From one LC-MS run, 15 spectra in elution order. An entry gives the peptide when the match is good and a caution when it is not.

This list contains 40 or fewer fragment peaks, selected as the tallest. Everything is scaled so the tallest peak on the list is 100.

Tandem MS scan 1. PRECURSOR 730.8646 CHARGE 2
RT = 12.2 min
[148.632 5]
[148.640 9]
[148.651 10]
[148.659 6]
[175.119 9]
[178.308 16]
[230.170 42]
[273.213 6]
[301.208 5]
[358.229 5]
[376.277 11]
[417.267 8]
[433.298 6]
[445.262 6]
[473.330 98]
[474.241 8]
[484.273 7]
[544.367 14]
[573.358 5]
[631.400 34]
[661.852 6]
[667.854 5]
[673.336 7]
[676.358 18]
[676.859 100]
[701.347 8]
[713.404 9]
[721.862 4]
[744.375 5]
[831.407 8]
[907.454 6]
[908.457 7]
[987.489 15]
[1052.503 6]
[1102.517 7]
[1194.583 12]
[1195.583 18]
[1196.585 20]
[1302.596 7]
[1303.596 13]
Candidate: (tmt)-EDGAAASPSPSSR
How sure: fairly high, 90%
PTMs: a TMT 6/10/11-plex tag on the N-terminus
Precursor error: +2.8 ppm
From protein: Protein ACTIVITY OF BC1 COMPLEX KINASE 3, chloroplastic (ABC1K3, Q9MA15)
Protein positions: 52-64
Explained peaks: y1 = 175.119, y11 = 987.489, y12 = 1102.517, b2 = 474.241, b5 = 673.336, b6 = 744.375, b7 = 831.407, precursor-H2O(2+) = 721.862, intact tag = 230.170

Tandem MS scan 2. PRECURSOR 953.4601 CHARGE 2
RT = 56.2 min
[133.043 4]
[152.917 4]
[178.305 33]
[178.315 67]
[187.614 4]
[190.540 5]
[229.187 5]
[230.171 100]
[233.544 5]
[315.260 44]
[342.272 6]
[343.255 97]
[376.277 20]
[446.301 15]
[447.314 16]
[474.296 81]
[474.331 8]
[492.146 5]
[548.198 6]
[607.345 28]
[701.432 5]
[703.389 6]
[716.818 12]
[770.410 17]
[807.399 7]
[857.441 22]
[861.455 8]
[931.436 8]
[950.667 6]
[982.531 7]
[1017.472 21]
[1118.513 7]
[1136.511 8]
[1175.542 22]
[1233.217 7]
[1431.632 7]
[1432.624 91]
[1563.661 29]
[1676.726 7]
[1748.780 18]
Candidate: (tmt)-IMPC(cam)GTC(cam)SYC(cam)AK(tmt)
How sure: high, 99%
PTMs: a TMT 6/10/11-plex tag on the N-terminus, carbamidomethylation on C4, carbamidomethylation on C7, carbamidomethylation on C10 and a TMT 6/10/11-plex tag on K12
Precursor error: +1.8 ppm
Peptide ends: one end was not made by the enzyme
Explained peaks: y1 = 376.277, y2 = 447.314, y3 = 607.345, y4 = 770.410, y5 = 857.441, y6 = 1017.472, y7 = 1118.513, y8 = 1175.542, y10 = 1432.624, y10(2+) = 716.818, y11 = 1563.661, b1 = 343.255, b2 = 474.296, b8 = 1136.511, a1 = 315.260, a2 = 446.301, imm C(cam) = 133.043, intact tag = 230.171

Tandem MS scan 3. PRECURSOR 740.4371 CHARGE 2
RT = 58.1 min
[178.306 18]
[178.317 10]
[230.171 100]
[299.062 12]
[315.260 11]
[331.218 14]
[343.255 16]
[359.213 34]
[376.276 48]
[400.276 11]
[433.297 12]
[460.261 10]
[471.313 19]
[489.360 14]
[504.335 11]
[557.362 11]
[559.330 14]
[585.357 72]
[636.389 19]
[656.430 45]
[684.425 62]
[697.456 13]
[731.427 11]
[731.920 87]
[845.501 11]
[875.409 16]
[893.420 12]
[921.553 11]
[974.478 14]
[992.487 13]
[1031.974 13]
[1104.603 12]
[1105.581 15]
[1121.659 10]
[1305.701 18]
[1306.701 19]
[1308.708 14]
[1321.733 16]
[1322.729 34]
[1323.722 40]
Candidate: (tmt)-ETVTLAMQK(tmt) isolated at M+1
How sure: medium, 80%
Explained peaks: y1 = 376.276, y2 = 504.335, b1 = 359.213, b2 = 460.261, b3 = 559.330, a1 = 331.218, precursor-NH3(2+) = 731.427, intact tag = 230.171

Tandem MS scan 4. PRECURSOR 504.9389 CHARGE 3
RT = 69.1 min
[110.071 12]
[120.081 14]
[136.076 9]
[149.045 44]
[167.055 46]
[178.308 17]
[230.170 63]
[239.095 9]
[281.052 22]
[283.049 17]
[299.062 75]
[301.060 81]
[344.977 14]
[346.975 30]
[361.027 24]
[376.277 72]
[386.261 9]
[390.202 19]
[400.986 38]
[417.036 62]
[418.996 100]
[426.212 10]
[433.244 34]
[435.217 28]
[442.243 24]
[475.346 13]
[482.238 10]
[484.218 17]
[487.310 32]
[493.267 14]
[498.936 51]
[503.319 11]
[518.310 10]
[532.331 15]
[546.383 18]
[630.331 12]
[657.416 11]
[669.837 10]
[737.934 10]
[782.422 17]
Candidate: (tmt)-GVEDLADAVK(tmt) + a calcium ion in place of two protons (+37.947 Da) (site open)
How sure: fairly high, 90%
Explained peaks: y1 = 376.277, y2 = 475.346, y3 = 546.383, y6(2+) = 442.243, b2 = 386.261, b4 = 630.331, a3 = 487.310, precursor-H2O(3+) = 498.936, intact tag = 230.170

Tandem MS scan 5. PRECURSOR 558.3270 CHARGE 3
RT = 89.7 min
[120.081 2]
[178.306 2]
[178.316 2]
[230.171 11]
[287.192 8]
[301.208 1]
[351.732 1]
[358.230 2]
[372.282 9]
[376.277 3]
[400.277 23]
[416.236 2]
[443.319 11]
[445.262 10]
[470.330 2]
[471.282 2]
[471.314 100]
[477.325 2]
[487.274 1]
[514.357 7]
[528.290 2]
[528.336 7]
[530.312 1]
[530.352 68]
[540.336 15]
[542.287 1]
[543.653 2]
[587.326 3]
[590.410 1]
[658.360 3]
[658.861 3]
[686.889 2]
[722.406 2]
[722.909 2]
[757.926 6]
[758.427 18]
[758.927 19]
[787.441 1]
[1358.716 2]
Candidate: (tmt)-AAYGLINEITK(tmt) and a sodium ion in place of a proton (+21.982 Da), position not fixed by the fragments
How sure: low, 40%
Close rivals: (tmt)-AGWNK(tmt)AINGQR (very low, 25%)
Explained peaks for the first candidate: y1 = 376.277, y2 = 477.325, y3 = 590.410, y10(2+) = 686.889, b1 = 301.208, y3-NH3(2+) = 287.192, intact tag = 230.171

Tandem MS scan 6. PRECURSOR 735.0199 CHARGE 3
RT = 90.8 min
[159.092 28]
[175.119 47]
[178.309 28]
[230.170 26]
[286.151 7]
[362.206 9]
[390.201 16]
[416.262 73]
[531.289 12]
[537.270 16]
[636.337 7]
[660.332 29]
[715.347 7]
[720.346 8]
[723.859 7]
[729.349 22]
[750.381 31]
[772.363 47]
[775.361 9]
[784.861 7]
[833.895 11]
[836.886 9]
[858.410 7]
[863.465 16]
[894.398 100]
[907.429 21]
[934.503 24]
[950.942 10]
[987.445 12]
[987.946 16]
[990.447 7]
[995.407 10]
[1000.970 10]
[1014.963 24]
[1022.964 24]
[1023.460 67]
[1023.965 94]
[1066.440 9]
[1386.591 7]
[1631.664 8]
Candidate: (tmt)-C(cam)FVGGLAWATNDEDLQR with a sodium ion in place of a proton (+21.982 Da); the site is not settled
How sure: fairly high, 90%
Explained peaks: y1 = 175.119, y3 = 416.262, y4 = 531.289, y5 = 660.332, y15(2+) = 833.895, y16(2+) = 907.429, b1 = 390.201, b2 = 537.270, b3 = 636.337, b5 = 750.381, b6 = 863.465, b7 = 934.503, y2-NH3 = 286.151, y8-NH3 = 995.407, y9-NH3 = 1066.440, y14-H2O(2+) = 775.361, a1 = 362.206, precursor-NH3(3+) = 729.349, imm W = 159.092, intact tag = 230.170

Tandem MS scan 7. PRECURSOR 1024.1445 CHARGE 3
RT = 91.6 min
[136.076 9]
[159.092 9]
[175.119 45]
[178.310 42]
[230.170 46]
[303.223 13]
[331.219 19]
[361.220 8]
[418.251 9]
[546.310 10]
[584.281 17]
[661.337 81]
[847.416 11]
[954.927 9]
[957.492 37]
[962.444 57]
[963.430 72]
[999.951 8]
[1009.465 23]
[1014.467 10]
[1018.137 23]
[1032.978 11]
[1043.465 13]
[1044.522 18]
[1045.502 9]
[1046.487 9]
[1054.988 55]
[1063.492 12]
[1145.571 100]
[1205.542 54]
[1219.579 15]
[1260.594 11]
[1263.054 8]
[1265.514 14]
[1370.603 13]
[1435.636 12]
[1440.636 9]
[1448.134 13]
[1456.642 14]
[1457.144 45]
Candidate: (tmt)-TSQDWDTVGYTASFDTSPGQWQSVR + a sodium ion in place of a proton (+21.982 Da) (site open)
How sure: fairly high, 90%
Explained peaks: y1 = 175.119, y3 = 361.220, y8 = 957.492, y9 = 1044.522, y10 = 1145.571, y17(2+) = 954.927, y19(2+) = 1054.988, y21(2+) = 1205.542, y22(2+) = 1263.054, y24(2+) = 1370.603, b1 = 331.219, b2 = 418.251, b3 = 546.310, b4 = 661.337, b5 = 847.416, b6 = 962.444, b7 = 1063.492, b9 = 1219.579, a1 = 303.223, precursor-H2O(3+) = 1018.137, imm Y = 136.076, imm W = 159.092, intact tag = 230.170

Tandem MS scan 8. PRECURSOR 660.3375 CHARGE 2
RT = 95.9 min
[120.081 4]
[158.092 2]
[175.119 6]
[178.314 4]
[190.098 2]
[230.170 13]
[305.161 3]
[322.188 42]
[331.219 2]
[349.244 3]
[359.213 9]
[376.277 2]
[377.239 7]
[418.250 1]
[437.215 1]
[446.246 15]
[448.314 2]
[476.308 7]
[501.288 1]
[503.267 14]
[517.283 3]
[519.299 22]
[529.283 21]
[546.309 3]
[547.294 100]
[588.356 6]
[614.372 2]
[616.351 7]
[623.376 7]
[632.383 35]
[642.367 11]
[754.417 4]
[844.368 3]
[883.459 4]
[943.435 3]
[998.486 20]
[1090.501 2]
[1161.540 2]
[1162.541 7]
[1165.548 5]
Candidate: (tmt)-FVFMEDFR
How sure: high, 99%
PTMs: a TMT 6/10/11-plex tag on the N-terminus
Precursor error: +1.6 ppm
Peptide ends: one end was not made by the enzyme
Explained peaks: y1 = 175.119, y2 = 322.188, y3 = 437.215, y6 = 844.368, y7 = 943.435, b1 = 377.239, b2 = 476.308, b3 = 623.376, b4 = 754.417, b5 = 883.459, b6 = 998.486, y1-NH3 = 158.092, y2-NH3 = 305.161, a1 = 349.244, a2 = 448.314, imm F = 120.081, intact tag = 230.170

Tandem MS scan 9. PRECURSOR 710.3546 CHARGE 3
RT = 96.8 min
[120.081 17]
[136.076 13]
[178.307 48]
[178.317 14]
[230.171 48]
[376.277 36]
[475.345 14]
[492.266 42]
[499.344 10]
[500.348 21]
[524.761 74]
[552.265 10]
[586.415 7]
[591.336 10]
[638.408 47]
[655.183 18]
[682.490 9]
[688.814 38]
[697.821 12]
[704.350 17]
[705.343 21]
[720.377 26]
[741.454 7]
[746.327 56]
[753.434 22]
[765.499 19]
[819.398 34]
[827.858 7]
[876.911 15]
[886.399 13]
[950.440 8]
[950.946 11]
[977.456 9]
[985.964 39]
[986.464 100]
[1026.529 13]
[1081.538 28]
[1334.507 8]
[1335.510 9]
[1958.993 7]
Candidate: (tmt)-FDVEVFDSADDYVK(tmt), carrying a sodium ion in place of a proton (+21.982 Da) at an undetermined site
How sure: fairly high, 90%
Explained peaks: y1 = 376.277, y2 = 475.345, y3 = 638.408, y4 = 753.434, y7(2+) = 524.761, y10(2+) = 705.343, y12(2+) = 819.398, y13(2+) = 876.911, b2 = 492.266, b3 = 591.336, b4 = 720.377, b7 = 1081.538, precursor-H2O(3+) = 704.350, imm F = 120.081, imm Y = 136.076, intact tag = 230.171

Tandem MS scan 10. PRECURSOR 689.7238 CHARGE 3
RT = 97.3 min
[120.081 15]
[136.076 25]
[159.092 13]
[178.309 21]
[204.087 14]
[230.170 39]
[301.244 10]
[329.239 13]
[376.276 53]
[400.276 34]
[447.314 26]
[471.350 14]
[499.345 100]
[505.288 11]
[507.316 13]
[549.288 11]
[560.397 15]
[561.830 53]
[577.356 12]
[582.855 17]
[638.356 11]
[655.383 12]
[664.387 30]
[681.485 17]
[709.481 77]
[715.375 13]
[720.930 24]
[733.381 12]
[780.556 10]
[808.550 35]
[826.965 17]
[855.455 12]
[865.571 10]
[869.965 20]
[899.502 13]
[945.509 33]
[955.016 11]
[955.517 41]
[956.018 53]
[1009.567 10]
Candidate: no reliable match

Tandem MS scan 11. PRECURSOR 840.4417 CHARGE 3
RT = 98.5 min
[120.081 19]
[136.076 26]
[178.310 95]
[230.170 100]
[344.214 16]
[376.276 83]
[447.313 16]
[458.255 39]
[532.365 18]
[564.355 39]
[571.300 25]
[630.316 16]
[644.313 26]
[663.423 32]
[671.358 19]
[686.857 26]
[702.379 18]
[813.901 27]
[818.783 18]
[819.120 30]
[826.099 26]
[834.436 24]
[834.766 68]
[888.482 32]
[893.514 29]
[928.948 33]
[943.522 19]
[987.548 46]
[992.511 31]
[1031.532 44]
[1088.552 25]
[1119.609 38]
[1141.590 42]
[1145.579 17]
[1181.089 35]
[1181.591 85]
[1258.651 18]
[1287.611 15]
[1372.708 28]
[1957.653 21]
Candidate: (tmt)-NNPFFSLESIPETEVSTK(tmt) + a sodium ion in place of a proton (+21.982 Da) (site open)
How sure: fairly high, 90%
Explained peaks: y1 = 376.276, y3 = 564.355, y4 = 663.423, y6 = 893.514, y8 = 1119.609, y16(2+) = 1031.532, y17(2+) = 1088.552, b1 = 344.214, b2 = 458.255, b4 = 702.379, b9 = 1287.611, precursor-H2O(3+) = 834.436, precursor-NH3(3+) = 834.766, imm F = 120.081, intact tag = 230.170

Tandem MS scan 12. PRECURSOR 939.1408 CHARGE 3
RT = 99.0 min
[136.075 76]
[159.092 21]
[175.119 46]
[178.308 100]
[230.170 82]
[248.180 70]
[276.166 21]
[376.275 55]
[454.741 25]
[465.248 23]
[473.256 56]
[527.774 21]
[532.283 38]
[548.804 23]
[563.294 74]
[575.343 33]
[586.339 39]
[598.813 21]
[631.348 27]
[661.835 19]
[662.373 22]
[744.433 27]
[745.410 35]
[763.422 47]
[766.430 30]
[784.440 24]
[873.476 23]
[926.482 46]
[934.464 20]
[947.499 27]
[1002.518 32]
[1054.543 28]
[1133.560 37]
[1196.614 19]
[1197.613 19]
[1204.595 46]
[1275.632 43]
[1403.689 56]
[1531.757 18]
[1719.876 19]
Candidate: (tmt)-M(ox)VVSTYQAASGAGAAAMEELVQQTR isolated at M+1
How sure: high, 99%
PTMs: a TMT 6/10/11-plex tag on the N-terminus and oxidation on M1
Explained peaks: y1 = 175.119, y2 = 276.166, y4 = 532.283, y5 = 631.348, y6 = 744.433, y7 = 873.476, y8 = 1002.518, y9 = 1133.560, y10 = 1204.595, y11 = 1275.632, y13 = 1403.689, y15 = 1531.757, b3 = 575.343, b4 = 662.373, b5 = 763.422, b6 = 926.482, b7 = 1054.543, b9 = 1196.614, b5-H2O = 745.410, imm Y = 136.075, intact tag = 230.170, b9 isotope = 1197.613

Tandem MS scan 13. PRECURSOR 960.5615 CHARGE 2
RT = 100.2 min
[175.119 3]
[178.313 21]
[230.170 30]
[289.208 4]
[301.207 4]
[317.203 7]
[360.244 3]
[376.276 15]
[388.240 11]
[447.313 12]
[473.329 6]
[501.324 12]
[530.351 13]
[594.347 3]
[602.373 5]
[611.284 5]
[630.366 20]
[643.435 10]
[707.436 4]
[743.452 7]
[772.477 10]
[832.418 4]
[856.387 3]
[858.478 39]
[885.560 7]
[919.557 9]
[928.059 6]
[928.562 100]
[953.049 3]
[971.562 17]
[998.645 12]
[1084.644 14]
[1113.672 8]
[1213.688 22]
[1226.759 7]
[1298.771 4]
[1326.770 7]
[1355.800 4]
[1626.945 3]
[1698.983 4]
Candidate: (tmt)-SALELDLLEIM(ox)AK(tmt)
How sure: medium, 80%
Close rivals: (tmt)-SALELDLLEIMSK(tmt) (very low, 15%)
Explained peaks for the first candidate: y1 = 376.276, y2 = 447.313, y3 = 594.347, y4 = 707.436, b1 = 317.203, b2 = 388.240, b3 = 501.324, b4 = 630.366, b5 = 743.452, b6 = 858.478, b7 = 971.562, b8 = 1084.644, b9 = 1213.688, b10 = 1326.770, y3-CH4SO = 530.351, y4-CH4SO = 643.435, y5-CH4SO = 772.477, y6-CH4SO = 885.560, y7-CH4SO = 998.645, y8-CH4SO = 1113.672, y9-CH4SO = 1226.759, y10-CH4SO = 1355.800, a1 = 289.208, a2 = 360.244, a3 = 473.329, a4 = 602.373, a10 = 1298.771, precursor-CH4SO(2+) = 928.562, intact tag = 230.170

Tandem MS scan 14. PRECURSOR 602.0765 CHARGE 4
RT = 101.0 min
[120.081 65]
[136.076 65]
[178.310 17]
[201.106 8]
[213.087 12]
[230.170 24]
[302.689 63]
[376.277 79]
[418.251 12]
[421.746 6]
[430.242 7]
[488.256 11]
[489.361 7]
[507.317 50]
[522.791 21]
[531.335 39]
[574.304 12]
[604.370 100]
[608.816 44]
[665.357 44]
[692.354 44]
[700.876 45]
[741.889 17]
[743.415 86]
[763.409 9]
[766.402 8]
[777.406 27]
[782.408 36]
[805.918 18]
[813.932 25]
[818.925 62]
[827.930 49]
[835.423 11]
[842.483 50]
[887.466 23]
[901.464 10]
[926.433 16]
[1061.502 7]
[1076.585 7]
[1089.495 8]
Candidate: (tmt)-TSLPDVYAIGDVATFPMK(tmt) + a sodium ion in place of a proton (+21.982 Da) (site open)
How sure: fairly high, 90%
Explained peaks: y1 = 376.277, y2 = 507.317, y3 = 604.370, y3(2+) = 302.689, y9(2+) = 608.816, y10(2+) = 665.357, y11(2+) = 700.876, y12(2+) = 782.408, b2 = 418.251, b3 = 531.335, b5 = 743.415, b6 = 842.483, b8 = 1076.585, internal PD = 213.087, imm F = 120.081, imm Y = 136.076, intact tag = 230.170

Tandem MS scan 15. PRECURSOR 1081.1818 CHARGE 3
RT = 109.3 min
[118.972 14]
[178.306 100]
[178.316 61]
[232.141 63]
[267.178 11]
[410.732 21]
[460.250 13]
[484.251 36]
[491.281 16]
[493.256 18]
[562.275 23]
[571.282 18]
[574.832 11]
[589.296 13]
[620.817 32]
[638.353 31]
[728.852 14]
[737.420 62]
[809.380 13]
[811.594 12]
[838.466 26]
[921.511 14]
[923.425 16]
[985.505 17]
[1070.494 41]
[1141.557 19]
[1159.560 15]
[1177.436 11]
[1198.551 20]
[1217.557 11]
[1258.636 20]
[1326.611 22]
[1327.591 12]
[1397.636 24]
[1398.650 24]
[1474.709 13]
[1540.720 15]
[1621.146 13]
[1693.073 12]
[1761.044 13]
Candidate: (tmt)-GFGFVTM(ox)SSVSEVEAAAQQFNGYELDGR
How sure: high, 99%
PTMs: a TMT 6/10/11-plex tag on the N-terminus and oxidation on M7
Precursor error: -0.0 ppm
Explained peaks: y2 = 232.141, y4 = 460.250, y5 = 589.296, y7 = 809.380, y8 = 923.425, y9 = 1070.494, y10 = 1198.551, y11 = 1326.611, y12 = 1397.636, b3 = 491.281, b4 = 638.353, b5 = 737.420, b6 = 838.466, b7 = 985.505, b9 = 1159.560, b10 = 1258.636, b12 = 1474.709, y5-H2O = 571.282, b7-CH4SO = 921.511, b9-H2O = 1141.557, y12 isotope = 1398.650

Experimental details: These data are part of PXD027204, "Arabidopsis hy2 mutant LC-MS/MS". The sample originates from Arabidopsis thaliana. Recorded for this sample: strain: Col-4; material: seedlings; genotype: wild type; medium: half-strength Murashige and Skoog, 1% sucrose, agar; fraction: 5. Protein cleavage by trypsin. Fragment spectra were generated by HCD and measured on Orbitrap Fusion Lumos.